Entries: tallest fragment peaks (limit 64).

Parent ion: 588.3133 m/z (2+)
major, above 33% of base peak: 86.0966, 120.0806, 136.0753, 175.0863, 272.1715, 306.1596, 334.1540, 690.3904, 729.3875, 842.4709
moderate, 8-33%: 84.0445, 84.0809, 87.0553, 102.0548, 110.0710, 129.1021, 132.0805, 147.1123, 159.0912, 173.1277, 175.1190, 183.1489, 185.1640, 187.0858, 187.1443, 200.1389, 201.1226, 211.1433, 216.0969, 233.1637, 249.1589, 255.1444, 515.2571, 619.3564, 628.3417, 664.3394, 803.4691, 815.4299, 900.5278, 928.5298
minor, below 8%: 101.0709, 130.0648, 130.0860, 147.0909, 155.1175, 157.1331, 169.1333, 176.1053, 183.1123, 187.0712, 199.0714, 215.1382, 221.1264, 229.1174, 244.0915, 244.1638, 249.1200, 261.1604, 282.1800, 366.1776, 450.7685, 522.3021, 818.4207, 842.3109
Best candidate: FWITINEPR
Match probability: 0.50
Alternative assignments: FWITLNEPR (confidence 0.50)
Assignments, assuming the first: immonium L/I at 86.0966, y7 at 842.4709, immonium F at 120.0806, y6 at 729.3875, y2 at 272.1715, b2 at 334.1540, a2 at 306.1596, immonium W at 159.0912, y1 at 175.1190, y5 at 628.3417, immonium E-H2O at 84.0445, y2-NH3 at 255.1444, int. NE-CO at 216.0969, immonium E at 102.0548, immonium N at 87.0553, int. IT-CO at 187.1443, y4 at 515.2571, int. IT at 215.1382, int. NE at 244.0915
Another precursor seems to contribute: LYPIAPFISR/2 at m/z 588.84, with y4 at 522.3021, y5 at 619.3564, y6 at 690.3904, y8 at 900.5278

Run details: Source organism: Mytilus edulis. Conditions of this sample: material: digestive gland mitochondria; extract: phosphoprotein enrichment; treatment: normoxic control. Proteolytic enzyme: trypsin. For these measurements the instrument was Q Exactive.